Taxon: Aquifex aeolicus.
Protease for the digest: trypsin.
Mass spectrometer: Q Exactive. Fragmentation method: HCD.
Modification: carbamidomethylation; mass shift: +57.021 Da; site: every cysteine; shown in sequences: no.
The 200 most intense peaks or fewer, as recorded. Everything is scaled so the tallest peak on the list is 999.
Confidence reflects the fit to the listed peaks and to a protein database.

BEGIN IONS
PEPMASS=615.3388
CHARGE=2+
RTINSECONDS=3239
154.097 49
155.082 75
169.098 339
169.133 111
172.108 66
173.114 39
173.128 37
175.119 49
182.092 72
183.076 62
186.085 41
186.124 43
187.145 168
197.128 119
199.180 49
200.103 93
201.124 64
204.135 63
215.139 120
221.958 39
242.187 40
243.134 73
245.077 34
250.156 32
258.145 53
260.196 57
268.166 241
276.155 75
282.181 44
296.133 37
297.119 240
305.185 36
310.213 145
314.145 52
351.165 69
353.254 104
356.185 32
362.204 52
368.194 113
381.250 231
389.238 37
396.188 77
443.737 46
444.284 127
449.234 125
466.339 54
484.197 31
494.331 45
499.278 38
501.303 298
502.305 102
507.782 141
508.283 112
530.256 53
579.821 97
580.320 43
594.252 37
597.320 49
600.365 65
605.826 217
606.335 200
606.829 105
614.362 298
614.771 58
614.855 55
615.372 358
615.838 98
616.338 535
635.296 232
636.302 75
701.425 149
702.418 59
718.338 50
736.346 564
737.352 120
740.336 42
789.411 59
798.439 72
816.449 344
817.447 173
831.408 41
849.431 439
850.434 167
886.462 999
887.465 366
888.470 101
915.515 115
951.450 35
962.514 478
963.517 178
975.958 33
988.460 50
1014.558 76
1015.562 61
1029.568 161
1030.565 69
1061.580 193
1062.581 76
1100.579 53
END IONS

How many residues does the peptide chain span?
13 residues in total.

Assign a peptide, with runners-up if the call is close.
{"APVLITGESGTGK": "99%"}

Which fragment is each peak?
736.346: y8
962.514: y10
849.431: y9
169.098: b2
268.166: b3
635.296: y7
381.250: b4
606.335: p-18(2+)
1061.580: y11
963.517: y10 isotope
850.434: y9 isotope
310.213: internal-PVL
449.234: y5
737.352: y8 isotope
353.254: a4
579.821: y12(2+)
1062.581: y11 isotope
636.302: y7 isotope
204.135: y2
466.339: a5
362.204: y4
718.338: y8-18
494.331: b5
580.320: y12(2+) isotope
186.124: y2-18
305.185: y3
250.156: b3-18

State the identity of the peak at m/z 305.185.
At m/z 305.185: y3, corresponding to the last 3 residues (TGK), charge 1+.

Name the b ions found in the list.
b2, b3, b4 and b5.

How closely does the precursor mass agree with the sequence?
The error is -2.7 ppm, given a calculated m/z of 615.3404.